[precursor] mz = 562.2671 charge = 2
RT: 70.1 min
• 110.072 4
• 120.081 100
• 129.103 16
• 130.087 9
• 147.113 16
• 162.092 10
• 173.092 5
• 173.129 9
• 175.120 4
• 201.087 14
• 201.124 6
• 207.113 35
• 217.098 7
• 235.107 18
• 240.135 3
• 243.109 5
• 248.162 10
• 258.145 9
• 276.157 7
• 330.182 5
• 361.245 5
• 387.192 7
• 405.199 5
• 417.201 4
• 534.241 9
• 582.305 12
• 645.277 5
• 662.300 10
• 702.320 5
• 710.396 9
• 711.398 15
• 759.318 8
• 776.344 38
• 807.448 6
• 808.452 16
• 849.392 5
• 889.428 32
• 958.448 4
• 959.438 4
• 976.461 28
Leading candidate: FSLNQEEEK (prob. 0.99)
Modifications: none; Elemental formula: C48H74N12O19; Backbone bonds with an ion: 8 of 8; Protein match: Ankyrin repeat domain-containing protein 26 (ANKRD26, Q9UPS8); Position in protein: 793-801; Taxon: Homo sapiens; Neutral mass: 1122.520 Da; Residues the ladder does not order: none
Peak identities:
- 147.11: y1 +K
- 276.16: y2 +E
- 405.20: y3 +E
- 534.24: y4 +E
- 662.30: y5 +Q
- 776.34: y6 +N
- 889.43: y7 +L
- 976.46: y8 +S
- 235.11: b2 +FS
- 129.10: y1-H2O
- 130.09: y1-NH3
- 258.15: y2-H2O
- 387.19: y3-H2O
- 645.28: y5-NH3
- 759.32: y6-NH3
- 958.45: y8-H2O
- 959.44: y8-NH3
- 217.10: b2-H2O
- 330.18: b3-H2O
- 207.11: a2
- 173.13: int SL-CO
- 201.12: int SL
- 243.11: int NQ
- 120.08: immonium F

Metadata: Biological source: Homo sapiens. Sample conditions: strain: HEK293T; material: cells; method: Q Exactive, data-dependent MS/MS. Digestion protease: trypsin. Fragmentation | HCD.